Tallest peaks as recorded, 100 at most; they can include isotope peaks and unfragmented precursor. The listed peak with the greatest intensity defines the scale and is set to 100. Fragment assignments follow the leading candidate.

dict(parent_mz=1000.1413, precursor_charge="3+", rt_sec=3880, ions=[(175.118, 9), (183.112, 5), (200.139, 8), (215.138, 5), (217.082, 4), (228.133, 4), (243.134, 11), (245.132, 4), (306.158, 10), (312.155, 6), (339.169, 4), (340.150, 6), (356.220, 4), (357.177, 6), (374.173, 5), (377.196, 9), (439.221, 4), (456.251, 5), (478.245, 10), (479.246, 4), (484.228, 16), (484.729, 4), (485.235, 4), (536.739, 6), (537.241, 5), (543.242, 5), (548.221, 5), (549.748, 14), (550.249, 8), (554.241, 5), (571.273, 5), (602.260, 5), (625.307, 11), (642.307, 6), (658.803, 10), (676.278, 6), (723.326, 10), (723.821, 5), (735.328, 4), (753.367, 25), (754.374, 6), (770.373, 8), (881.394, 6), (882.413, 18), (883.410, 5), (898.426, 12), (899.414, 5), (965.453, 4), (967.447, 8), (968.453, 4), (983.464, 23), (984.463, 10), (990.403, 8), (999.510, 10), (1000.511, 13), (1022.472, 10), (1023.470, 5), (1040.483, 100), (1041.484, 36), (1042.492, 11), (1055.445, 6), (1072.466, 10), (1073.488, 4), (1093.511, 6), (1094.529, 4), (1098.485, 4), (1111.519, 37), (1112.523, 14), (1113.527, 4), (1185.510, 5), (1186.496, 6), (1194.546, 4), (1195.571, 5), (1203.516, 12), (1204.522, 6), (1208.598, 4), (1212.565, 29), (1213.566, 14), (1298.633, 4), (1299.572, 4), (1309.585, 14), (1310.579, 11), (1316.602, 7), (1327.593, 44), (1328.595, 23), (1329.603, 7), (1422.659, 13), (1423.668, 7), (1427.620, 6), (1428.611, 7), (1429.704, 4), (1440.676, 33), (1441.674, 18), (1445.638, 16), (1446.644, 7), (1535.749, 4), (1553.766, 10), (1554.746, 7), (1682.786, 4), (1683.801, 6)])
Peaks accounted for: 1040.483 is y9 | 1327.593 is y12 | 1111.519 is y10 | 1041.484 is y9 isotope | 1440.676 is y13 | 1212.565 is y11 | 753.367 is y6 | 983.464 is y8 | 1328.595 is y12 isotope | 1441.674 is y13 isotope | 882.413 is y7 | 1445.638 is b12 | 1309.585 is y12-H2O | 1213.566 is y11 isotope | 1112.523 is y10 isotope | 1422.659 is y13-H2O | 898.426 is b8 | 1203.516 is b10 | 243.134 is internal LE | 625.307 is y5 | 1042.492 is y9 2nd isotope | 1310.579 is y12-H2O isotope | 1072.466 is b9 | 1022.472 is y9-H2O | 1553.766 is y14 | 478.245 is y4 | 306.158 is y2 | 984.463 is y8 isotope | 175.118 is y1 | 377.196 is y3 | 200.139 is a2 | 770.373 is b7 | 1423.668 is y13-H2O isotope | 1428.611 is b12-NH3 | 1329.603 is y12 2nd isotope | 1316.602 is b11 | 1446.644 is b12 isotope | 1186.496 is b10-NH3 | 1427.620 is b12-H2O | 642.307 is b6 | 357.177 is b3 | 1093.511 is y10-H2O | 1204.522 is b10 isotope | 754.374 is y6 isotope | 340.150 is b3-NH3 | 1683.801 is y15 isotope | 881.394 is b8-NH3 | 1055.445 is b9-NH3 | 1185.510 is b10-H2O | 548.221 is internal C(pam)MLE | 554.241 is b5-NH3 | 456.251 is b4 | 374.173 is internal MLE | 883.410 is y7 isotope | 1023.470 is y9-H2O isotope | 571.273 is b5 | 215.138 is internal LE-CO | 1535.749 is y14-H2O | 339.169 is b3-H2O | 228.133 is b2 | 1194.546 is y11-H2O | 479.246 is y4 isotope | 1113.527 is y10 2nd isotope | 439.221 is b4-NH3 | 965.453 is y8-H2O | 245.132 is internal ML | 1682.786 is y15 | 217.082 is internal DT | 356.220 is internal LEI | 1299.572 is b11-NH3
Best candidate: QVEVDAQQC(pam)MLEILDTAGTEQFTAMR [90%]
Mods: propionamide on C9
Chemical formula: C125H204N34O45S3
Share of listed intensity explained: 81%
Neutral mass: 2997.402 Da
Order taken from the database: Q1-V2

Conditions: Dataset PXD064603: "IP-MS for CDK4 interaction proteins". Sample origin: Homo sapiens. The sample: strain: HEK-293T; material: cells; genotype: Flag empty vector; treatment: anti-Flag immunoprecipitation; time: 48 h after transfection; extract: Flag M2-agarose pull-down, SDS-PAGE. Proteolysis was carried out with trypsin. Precursors were fragmented using HCD; instrument: Orbitrap Fusion Lumos.